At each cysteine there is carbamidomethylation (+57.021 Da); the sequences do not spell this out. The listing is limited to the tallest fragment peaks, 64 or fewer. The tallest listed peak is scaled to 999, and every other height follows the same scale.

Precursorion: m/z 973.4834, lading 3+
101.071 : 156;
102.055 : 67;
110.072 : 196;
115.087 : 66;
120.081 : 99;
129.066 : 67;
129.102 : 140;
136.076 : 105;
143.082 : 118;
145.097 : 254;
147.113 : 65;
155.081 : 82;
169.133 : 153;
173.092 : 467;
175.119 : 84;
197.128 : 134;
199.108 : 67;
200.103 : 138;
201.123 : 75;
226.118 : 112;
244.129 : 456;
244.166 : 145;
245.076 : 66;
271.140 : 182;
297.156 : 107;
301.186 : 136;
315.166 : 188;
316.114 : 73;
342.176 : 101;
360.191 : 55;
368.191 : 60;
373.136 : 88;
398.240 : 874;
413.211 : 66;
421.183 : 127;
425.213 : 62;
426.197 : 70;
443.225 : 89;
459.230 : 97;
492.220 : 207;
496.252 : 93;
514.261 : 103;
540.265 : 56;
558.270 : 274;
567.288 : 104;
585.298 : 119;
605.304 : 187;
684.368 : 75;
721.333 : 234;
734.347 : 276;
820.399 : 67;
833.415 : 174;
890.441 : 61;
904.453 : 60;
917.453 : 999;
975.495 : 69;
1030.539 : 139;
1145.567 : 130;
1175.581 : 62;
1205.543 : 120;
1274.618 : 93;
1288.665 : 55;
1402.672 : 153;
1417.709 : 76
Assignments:
147.113	y1
244.166	y2
301.186	y3
398.240	y4
558.270	y5
721.333	y6
820.399	y7
917.453	y8
459.230	y8 2+
1030.539	y9
1145.567	y10
1274.618	y11
1402.672	y13
173.092	b2
244.129	b3
315.166	b4
443.225	b5
514.261	b6
585.298	b7
684.368	b8
1175.581	b13
1288.665	b14
1417.709	b15
129.102	y1-H2O
155.081	b2-H2O
226.118	b3-H2O
297.156	b4-H2O
425.213	b5-H2O
426.197	b5-NH3
496.252	b6-H2O
567.288	b7-H2O
145.097	a2
115.087	internal-AA-CO
129.066	internal-GA
143.082	internal-AA
169.133	internal-VP-CO
197.128	internal-VP
200.103	internal-AQ
245.076	internal-ED
271.140	internal-AAQ
316.114	internal-AED
342.176	internal-AAAQ
360.191	internal-PVY
373.136	internal-GAED
421.183	internal-PAHD
492.220	internal-PAHDA
605.304	internal-PAHDAI
101.071	immonium Q
102.055	immonium E
110.072	immonium H
136.076	immonium Y
Putative peptide: TAAAQAAVPAHDAIEVGAEDLPVYCPGPK
Estimated confidence: 99%
Modified residues: only the fixed ones; Error: +0.1 ppm; Intensity explained: 87%; Bond coverage: 22 of 28; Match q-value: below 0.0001; Source protein: Zinc-finger domain protein (L490_3804, A0ABR4RB12); Protein's organism: Bordetella bronchiseptica; Precursor neutral mass: 2917.428 Da

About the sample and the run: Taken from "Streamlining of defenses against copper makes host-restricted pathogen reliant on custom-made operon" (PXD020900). The sample comes from Bordetella bronchiseptica. Sample conditions: material: cells; medium: Stainer-Scholte medium. Peptides were produced with trypsin as the protease. Analysis was carried out on Q Exactive.